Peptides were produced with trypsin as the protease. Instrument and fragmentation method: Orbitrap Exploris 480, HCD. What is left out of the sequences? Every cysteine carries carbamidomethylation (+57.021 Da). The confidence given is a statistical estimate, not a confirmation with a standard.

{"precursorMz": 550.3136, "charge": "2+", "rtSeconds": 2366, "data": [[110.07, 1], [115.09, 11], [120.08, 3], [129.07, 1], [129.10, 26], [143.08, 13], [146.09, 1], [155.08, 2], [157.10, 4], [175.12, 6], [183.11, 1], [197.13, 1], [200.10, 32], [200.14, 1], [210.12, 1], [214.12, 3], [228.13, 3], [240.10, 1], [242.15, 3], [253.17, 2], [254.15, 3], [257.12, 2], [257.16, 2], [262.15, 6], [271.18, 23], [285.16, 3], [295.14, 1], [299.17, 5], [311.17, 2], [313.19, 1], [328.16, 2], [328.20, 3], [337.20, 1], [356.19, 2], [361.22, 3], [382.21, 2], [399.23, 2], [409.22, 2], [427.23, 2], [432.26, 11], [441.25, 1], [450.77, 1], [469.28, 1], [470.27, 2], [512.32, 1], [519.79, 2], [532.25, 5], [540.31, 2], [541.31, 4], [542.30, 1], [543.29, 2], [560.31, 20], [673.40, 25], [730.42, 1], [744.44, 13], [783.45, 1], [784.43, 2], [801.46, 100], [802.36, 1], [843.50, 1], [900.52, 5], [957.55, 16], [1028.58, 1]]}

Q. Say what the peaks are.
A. 115.09 is a2, 129.07 is internal-AG, 129.10 is internal-GV-CO, 143.08 is b2, 157.10 is internal-GV, 175.12 is y1, 200.10 is b3, 214.12 is internal-GVG, 228.13 is internal-AGV, 242.15 is internal-LQ, 262.15 is y2, 271.18 is a4, 285.16 is internal-AGVG, 299.17 is b4, 313.19 is internal-ALQ, 328.20 is y6-H2O(2+), 337.20 is y6(2+), 356.19 is b5, 361.22 is y3, 399.23 is a6, 409.22 is b6-H2O, 427.23 is b6, 432.26 is y4, 450.77 is y9(2+), 470.27 is y10-H2O(2+), 512.32 is a7, 540.31 is b7, 541.31 is parent-H2O(2+), 542.30 is y5-H2O, 543.29 is y5-NH3, 560.31 is y5, 673.40 is y6, 744.44 is y7, 783.45 is y8-H2O, 784.43 is y8-NH3, 801.46 is y8, 900.52 is y9, 957.55 is y10, 1028.58 is y11

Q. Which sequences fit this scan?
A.
- AAGVGALQAVSR (confidence 0.99)

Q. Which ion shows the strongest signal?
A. The peak at m/z 801.46 comes from y8, that is, the last 8 residues (GALQAVSR), charge 1+.

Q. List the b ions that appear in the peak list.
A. b2, b3, b4, b5, b6 and b7.